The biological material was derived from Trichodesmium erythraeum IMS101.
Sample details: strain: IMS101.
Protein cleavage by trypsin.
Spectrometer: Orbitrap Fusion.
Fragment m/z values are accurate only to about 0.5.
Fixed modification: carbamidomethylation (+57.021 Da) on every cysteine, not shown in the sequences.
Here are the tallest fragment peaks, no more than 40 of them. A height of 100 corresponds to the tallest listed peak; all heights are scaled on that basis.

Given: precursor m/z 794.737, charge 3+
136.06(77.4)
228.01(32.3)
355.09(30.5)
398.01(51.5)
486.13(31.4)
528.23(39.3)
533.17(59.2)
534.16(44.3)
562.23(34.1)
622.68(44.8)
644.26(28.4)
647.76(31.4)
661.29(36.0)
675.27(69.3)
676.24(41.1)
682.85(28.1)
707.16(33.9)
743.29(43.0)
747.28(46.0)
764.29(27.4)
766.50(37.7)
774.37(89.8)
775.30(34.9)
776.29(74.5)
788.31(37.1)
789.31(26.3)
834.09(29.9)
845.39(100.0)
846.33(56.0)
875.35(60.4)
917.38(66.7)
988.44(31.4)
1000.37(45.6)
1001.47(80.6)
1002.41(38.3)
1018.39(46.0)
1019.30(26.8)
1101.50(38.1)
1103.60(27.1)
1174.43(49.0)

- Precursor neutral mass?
  2381.189 Da, the result of (m/z minus 1.00728) times 3.

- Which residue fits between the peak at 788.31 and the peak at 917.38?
  The match is glutamate (E): gap 129.07, residue mass 129.04.

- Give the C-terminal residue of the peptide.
  Lysine, K.

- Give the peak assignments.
  845.39 = y8, 774.37 = y7, 1001.47 = y10, 136.06 = immonium Y, 675.27 = b5, 917.38 = b7, 533.17 = y5, 846.33 = y8 13C, 1018.39 = b8, 1000.37 = b8-H2O, 1002.41 = y10 13C, 788.31 = b6, 661.29 = y6, 775.30 = y7 13C, 562.23 = b4, 644.26 = y6-NH3, 1019.30 = b8 13C

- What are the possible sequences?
  FNYHIIETYEAGVALQGTEVK - confident

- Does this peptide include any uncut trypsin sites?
  None present.

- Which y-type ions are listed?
  y5, y6, y7, y8 and y10.

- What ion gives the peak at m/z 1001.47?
  m/z 1001.47 corresponds to y10, i.e. the last 10 residues (GVALQGTEVK), charge 1+.